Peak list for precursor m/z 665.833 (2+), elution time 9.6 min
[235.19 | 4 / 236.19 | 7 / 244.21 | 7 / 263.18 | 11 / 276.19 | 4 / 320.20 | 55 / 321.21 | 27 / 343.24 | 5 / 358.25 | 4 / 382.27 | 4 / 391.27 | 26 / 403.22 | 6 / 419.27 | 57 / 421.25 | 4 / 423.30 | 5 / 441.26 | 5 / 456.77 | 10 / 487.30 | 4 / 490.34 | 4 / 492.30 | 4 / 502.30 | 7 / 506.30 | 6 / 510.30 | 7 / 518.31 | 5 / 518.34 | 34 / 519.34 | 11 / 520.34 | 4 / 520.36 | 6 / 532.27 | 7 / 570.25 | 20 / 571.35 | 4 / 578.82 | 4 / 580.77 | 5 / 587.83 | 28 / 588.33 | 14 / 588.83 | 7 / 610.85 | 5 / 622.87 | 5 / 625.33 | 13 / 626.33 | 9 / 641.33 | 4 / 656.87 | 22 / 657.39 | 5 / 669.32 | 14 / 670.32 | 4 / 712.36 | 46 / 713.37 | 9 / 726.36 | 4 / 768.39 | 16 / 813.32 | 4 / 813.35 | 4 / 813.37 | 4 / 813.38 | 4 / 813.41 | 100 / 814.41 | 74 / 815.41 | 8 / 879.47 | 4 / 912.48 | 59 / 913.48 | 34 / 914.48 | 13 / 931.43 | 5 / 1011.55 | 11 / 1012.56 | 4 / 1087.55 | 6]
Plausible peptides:
* GVYVVTSDEHPK, 99%
Modifications: none; Explained intensity: 61%; Protein's organism: Saccharomyces cerevisiae
Interpreted peaks: 244.21 y2, 510.30 y4, 625.33 y5, 712.36 y6, 813.41 y7, 912.48 y8, 456.77 y8++, 1011.55 y9, 506.30 y9++, 587.83 y10++, 320.20 b3, 419.27 b4, 518.34 b5, 1087.55 b10, 492.30 y4-H2O, 391.27 a4, 490.34 a5, 656.87 precursor-H2O++, 519.34 b5 M+1, 713.37 y6 M+1, 913.48 y8 M+1, 1012.56 y9 M+1

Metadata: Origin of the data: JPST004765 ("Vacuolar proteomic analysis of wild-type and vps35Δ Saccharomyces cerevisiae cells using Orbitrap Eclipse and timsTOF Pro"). This sample is of Saccharomyces cerevisiae origin. Conditions of this sample: strain: BY4741; material: isolated vacuoles; genotype: vps35 deletion; time: stationary phase. Digestion protease: trypsin. Fragment masses are of low resolution, good to about 0.5 m/z.